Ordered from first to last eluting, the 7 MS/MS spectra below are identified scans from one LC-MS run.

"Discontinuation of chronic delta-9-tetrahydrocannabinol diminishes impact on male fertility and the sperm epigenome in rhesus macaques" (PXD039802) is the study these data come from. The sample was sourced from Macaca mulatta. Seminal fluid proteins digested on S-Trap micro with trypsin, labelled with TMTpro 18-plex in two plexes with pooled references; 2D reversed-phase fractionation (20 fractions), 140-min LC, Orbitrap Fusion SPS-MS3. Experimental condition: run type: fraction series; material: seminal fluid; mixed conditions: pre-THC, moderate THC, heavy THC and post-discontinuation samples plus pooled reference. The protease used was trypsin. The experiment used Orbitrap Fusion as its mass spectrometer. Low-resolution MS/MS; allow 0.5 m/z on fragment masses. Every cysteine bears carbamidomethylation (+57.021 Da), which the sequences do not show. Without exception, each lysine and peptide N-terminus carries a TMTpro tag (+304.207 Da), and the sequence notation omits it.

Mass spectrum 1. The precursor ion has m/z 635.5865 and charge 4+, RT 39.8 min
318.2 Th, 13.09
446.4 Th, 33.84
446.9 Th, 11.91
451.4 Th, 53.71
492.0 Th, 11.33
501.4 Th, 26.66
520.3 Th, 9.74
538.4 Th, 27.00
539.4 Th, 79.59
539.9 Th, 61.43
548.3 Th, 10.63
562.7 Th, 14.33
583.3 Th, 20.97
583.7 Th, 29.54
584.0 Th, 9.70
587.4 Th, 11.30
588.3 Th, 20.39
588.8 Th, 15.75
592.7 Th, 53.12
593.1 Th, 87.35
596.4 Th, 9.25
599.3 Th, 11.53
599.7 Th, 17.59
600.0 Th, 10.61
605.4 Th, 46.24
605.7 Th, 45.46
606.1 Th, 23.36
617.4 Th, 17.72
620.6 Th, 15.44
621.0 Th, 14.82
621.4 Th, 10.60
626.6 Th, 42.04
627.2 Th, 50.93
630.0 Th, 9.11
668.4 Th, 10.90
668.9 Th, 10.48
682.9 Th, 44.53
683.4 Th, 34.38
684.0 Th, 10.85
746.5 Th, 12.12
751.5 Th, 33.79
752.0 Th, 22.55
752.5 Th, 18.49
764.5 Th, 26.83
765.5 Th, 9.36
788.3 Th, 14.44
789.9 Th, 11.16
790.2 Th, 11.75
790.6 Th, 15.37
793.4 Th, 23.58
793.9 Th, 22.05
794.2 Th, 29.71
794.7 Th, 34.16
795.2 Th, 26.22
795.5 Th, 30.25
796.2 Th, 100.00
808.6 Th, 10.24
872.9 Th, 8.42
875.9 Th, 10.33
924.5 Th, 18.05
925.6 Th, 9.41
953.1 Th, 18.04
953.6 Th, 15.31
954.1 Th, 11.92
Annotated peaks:
* 451.4 = y1
* 538.4 = y2
* 764.5 = y4
* 924.5 = y5
* 588.3 = y7^2
* 446.4 = b3^2
* 682.9 = b7^2
* 751.5 = b8^2
* 808.6 = b9^2
* 539.4 = b9^3
* 953.1 = b11^2
* 617.4 = y3-H2O
* 746.5 = y4-H2O
* 765.5 = y4 isotope
* 925.6 = y5 isotope
Shortlist:
  GPKPCTDHNCEPSK (firm, 99%)

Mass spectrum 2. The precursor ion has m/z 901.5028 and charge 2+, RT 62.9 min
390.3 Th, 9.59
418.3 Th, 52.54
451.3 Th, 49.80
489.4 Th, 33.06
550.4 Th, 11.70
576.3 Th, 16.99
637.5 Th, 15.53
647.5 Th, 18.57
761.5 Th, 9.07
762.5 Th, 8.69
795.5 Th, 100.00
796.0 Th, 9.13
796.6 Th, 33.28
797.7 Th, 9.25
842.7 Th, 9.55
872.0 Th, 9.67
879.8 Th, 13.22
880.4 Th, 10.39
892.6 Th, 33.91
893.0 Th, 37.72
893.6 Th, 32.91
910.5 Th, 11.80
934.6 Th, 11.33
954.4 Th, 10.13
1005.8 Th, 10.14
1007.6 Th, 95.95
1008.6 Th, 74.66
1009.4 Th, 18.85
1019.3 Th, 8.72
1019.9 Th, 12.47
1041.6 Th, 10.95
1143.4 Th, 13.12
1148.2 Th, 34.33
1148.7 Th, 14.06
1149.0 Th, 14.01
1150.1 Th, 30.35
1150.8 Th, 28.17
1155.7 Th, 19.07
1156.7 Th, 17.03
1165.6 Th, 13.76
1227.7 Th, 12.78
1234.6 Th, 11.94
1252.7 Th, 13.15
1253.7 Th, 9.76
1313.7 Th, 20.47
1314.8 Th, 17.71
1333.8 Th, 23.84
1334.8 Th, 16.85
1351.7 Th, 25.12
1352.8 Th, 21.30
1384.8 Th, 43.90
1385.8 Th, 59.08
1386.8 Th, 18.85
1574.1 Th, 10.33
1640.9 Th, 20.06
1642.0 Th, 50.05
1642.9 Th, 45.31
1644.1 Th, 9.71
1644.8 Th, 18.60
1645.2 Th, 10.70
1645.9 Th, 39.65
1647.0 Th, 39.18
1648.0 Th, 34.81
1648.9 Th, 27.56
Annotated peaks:
* 451.3 = y1
* 550.4 = y2
* 637.5 = y3
* 795.5 = y5
* 910.5 = y6
* 1041.6 = y7
* 1155.7 = y8
* 1313.7 = y10
* 1384.8 = y11
* 418.3 = b1
* 489.4 = b2
* 576.3 = b3
* 647.5 = b4
* 761.5 = b5
* 1007.6 = b7
* 1165.6 = b9
* 1252.7 = b10
* 1351.7 = b11
* 1234.6 = b10-H2O
* 1333.8 = b11-H2O
* 390.3 = a1
* 1008.6 = b7 isotope
* 1156.7 = y8 isotope
* 1253.7 = b10 isotope
* 1314.8 = y10 isotope
* 1334.8 = b11-H2O isotope
* 1352.8 = b11 isotope
Shortlist:
  IASANMDGTSVK (firm, 99%)

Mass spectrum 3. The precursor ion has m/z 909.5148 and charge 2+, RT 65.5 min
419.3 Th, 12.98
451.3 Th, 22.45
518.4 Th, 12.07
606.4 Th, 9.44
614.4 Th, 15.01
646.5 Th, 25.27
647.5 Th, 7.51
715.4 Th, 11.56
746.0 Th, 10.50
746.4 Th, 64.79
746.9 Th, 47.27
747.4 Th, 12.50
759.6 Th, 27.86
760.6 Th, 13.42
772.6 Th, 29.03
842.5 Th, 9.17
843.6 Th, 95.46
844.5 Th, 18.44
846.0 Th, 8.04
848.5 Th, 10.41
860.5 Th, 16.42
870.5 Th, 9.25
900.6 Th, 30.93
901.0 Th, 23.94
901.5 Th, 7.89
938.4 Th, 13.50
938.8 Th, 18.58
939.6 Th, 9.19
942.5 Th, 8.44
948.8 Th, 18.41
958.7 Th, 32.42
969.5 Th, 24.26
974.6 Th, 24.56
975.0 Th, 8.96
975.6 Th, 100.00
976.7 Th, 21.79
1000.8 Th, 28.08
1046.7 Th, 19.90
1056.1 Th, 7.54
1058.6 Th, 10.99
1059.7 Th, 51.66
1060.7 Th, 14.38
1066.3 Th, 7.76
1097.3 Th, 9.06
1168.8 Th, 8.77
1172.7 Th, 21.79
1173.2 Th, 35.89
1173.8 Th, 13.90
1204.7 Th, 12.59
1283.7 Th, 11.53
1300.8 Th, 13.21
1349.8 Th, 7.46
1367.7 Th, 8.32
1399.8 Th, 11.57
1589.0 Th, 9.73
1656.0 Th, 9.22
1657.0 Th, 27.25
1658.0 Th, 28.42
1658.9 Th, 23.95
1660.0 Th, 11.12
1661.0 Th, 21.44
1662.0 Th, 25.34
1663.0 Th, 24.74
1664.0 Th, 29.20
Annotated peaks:
* 451.3 = y1
* 614.4 = y2
* 715.4 = y3
* 772.6 = y4
* 843.6 = y5
* 958.7 = y6
* 1059.7 = y7
* 1172.7 = y8
* 1300.8 = y9
* 1399.8 = y10
* 419.3 = b1
* 518.4 = b2
* 646.5 = b3
* 759.6 = b4
* 860.5 = b5
* 975.6 = b6
* 1046.7 = b7
* 1204.7 = b9
* 1367.7 = b10
* 1349.8 = b10-H2O
* 900.6 = p-H2O^2
* 647.5 = b3 isotope
* 760.6 = b4 isotope
* 844.5 = y5 isotope
* 976.7 = b6 isotope
* 1060.7 = y7 isotope
Shortlist:
  NVQLTDAGTYK (firm, 99%)

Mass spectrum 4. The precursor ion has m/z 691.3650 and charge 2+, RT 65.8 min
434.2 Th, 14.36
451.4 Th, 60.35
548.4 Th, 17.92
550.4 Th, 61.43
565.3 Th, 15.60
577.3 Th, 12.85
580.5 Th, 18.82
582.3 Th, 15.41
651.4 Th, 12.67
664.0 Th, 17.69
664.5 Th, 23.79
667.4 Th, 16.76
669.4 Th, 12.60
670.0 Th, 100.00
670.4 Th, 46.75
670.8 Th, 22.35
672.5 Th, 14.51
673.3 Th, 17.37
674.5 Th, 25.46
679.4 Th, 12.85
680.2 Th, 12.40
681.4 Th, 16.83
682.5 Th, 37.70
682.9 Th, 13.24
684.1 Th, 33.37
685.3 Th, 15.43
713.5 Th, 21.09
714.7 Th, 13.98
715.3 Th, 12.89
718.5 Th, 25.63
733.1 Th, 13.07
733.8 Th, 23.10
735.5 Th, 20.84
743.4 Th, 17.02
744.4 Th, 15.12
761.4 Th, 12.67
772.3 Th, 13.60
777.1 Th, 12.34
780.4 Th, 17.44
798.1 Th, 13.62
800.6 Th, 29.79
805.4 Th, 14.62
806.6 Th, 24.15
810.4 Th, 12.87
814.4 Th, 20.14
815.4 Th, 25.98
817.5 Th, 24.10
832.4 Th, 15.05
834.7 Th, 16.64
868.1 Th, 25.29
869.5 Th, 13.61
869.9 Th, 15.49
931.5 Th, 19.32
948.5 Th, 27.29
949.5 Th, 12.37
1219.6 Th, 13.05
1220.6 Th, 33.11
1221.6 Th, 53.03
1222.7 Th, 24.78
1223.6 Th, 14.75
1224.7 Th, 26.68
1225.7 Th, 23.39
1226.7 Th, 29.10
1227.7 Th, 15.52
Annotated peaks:
* 718.5 = y6
* 817.5 = y7
* 948.5 = y8
* 434.2 = b1
* 565.3 = b2
* 664.5 = b3
* 735.5 = b4
* 806.6 = b5
* 931.5 = y8-NH3
* 682.5 = p-H2O^2
* 949.5 = y8 isotope
Shortlist:
  EMVAAWSQR (good, 90%)

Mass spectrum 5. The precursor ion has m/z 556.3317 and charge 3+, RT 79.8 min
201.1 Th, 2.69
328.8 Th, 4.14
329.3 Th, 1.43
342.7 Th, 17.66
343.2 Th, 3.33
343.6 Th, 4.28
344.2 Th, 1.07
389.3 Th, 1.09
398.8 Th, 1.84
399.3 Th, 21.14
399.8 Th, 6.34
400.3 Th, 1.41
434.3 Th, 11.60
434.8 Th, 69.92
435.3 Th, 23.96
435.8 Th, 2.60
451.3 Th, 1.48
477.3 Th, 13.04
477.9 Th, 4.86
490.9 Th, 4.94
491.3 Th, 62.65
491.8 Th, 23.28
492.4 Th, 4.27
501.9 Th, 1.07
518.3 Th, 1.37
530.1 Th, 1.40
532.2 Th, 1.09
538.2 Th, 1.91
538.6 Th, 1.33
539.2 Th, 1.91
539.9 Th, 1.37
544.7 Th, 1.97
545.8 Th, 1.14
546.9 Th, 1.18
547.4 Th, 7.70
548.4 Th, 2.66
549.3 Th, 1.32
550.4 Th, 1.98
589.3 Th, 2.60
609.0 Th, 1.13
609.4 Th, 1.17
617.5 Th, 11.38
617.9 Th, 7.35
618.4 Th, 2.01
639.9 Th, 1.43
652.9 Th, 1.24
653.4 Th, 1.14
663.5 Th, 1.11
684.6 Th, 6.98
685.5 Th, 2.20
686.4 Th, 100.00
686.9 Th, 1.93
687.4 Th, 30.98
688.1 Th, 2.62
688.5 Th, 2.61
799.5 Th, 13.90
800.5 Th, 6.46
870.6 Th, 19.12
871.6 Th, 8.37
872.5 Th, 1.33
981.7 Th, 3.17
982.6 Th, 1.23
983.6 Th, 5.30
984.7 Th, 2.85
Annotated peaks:
* 589.3 = y5
* 686.4 = y6
* 799.5 = y7
* 870.6 = y8
* 983.6 = y9
* 617.5 = y11^2
* 434.3 = b1
* 547.4 = b2
* 684.6 = b3
* 342.7 = b3^2
* 399.3 = b4^2
* 434.8 = b5^2
* 981.7 = b6
* 491.3 = b6^2
* 548.4 = b2 isotope
* 685.5 = b3 isotope
* 800.5 = y7 isotope
* 871.6 = y8 isotope
* 982.6 = b6 isotope
* 984.7 = y9 isotope
Shortlist:
  ELHLAIPAEITR (firm, 99%)

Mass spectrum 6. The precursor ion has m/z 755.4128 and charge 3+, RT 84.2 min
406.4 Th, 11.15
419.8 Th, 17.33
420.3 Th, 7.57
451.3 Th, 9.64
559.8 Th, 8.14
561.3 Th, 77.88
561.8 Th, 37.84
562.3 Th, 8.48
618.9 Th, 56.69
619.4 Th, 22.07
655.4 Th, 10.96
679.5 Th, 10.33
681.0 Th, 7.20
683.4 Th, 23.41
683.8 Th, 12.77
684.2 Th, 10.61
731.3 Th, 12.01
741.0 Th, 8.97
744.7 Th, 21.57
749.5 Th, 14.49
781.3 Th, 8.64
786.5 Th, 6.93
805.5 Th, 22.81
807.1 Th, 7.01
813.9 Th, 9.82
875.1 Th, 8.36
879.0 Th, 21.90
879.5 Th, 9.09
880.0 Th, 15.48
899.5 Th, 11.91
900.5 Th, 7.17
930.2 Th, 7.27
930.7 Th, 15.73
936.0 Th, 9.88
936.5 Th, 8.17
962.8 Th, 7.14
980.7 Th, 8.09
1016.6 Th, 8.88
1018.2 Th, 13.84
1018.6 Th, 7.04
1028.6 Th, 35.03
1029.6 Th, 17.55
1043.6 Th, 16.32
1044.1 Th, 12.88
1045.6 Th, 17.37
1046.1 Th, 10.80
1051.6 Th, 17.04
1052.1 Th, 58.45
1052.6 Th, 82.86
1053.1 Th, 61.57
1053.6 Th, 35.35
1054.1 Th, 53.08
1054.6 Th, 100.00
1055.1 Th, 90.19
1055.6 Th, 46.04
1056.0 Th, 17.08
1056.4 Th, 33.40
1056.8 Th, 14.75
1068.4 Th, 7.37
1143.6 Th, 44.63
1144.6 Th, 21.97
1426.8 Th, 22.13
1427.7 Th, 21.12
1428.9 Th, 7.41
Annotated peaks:
* 655.4 = y5
* 899.5 = y7
* 1028.6 = y8
* 1143.6 = y9
* 1426.8 = y12
* 930.2 = y13^2
* 406.4 = b1
* 420.3 = b2^2
* 561.3 = b5^2
* 618.9 = b6^2
* 683.4 = b7^2
* 805.5 = b9^2
* 879.0 = b10^2
* 1045.6 = b13^2
* 900.5 = y7 isotope
* 1029.6 = y8 isotope
* 1144.6 = y9 isotope
* 1427.7 = y12 isotope
Shortlist:
  TKPADDEMLFIYGR (firm, 99%)

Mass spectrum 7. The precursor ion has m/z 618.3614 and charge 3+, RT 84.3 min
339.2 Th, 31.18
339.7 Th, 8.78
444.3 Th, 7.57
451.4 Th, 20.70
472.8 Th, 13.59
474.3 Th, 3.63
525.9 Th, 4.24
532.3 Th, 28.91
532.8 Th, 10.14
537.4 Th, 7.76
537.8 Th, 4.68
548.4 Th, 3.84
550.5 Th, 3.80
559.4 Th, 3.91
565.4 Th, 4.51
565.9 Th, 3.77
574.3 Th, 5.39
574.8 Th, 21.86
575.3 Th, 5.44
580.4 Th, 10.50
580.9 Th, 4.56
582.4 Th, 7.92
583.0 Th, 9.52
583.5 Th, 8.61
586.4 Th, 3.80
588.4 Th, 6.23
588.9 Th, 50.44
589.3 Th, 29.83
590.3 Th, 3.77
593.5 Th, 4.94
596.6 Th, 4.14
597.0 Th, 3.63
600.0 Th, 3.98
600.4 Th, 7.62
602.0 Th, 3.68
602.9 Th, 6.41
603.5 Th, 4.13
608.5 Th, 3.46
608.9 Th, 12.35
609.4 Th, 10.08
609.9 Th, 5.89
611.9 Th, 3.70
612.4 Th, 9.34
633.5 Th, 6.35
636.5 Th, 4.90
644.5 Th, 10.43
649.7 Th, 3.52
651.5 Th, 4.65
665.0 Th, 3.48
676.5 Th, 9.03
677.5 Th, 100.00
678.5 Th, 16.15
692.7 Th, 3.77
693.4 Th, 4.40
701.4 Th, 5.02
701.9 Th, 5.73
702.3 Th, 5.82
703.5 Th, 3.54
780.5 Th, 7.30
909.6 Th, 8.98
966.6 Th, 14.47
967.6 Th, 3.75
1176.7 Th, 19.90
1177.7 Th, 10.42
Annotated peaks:
* 451.4 = y1
* 580.4 = y2
* 677.5 = y3
* 339.2 = y3^2
* 444.3 = y5^2
* 472.8 = y6^2
* 537.4 = y7^2
* 633.5 = b3
* 780.5 = b4
* 909.6 = b5
* 966.6 = b6
* 1176.7 = b8
* 588.9 = b8^2
* 701.9 = b10^2
* 532.3 = b2 or b7^2
* 612.4 = p-H2O^3
* 678.5 = y3 isotope
* 967.6 = b6 isotope
* 1177.7 = b8 isotope
Shortlist:
  NLTFEGPLPEK (firm, 99%)